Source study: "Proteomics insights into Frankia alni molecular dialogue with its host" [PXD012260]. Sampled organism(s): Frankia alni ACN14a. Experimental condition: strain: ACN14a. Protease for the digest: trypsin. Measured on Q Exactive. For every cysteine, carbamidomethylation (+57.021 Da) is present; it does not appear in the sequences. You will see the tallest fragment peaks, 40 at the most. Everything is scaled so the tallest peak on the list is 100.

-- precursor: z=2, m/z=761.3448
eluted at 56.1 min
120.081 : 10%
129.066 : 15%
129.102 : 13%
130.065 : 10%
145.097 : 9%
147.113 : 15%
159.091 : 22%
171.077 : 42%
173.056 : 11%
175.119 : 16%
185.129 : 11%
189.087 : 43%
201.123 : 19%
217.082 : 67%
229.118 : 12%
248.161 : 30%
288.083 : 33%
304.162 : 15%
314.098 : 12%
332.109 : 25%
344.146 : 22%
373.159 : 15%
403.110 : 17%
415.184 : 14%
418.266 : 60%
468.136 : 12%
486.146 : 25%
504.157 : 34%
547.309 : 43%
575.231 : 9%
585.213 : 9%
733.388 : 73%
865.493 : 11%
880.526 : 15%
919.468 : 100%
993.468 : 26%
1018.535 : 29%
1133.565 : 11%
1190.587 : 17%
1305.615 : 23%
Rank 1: TDDGDVWWEGLTK (very high)
Formula: C68H96N16O24
Backbone bonds with an ion: 10 of 12
Protein match: Phosphoenolpyruvate carboxykinase [GTP] (pckG, Q0RCJ7)
Location: 349-361
Neutral mass: 1520.675 Da
Stretches of unproven order: T1-D2, G10-L11
Identified fragments:
129.10 y1-H2O
147.11 y1
159.09 imm(W)
173.06 int DG
189.09 a2
217.08 b2
248.16 y2
288.08 int DDG
314.10 b3-H2O
332.11 b3
403.11 int DDGD
418.27 y4
486.15 b5-H2O
504.16 b5
547.31 y5
585.21 b6-H2O
733.39 y6
919.47 y7
1018.54 y8
1133.57 y9
1190.59 y10
1305.62 y11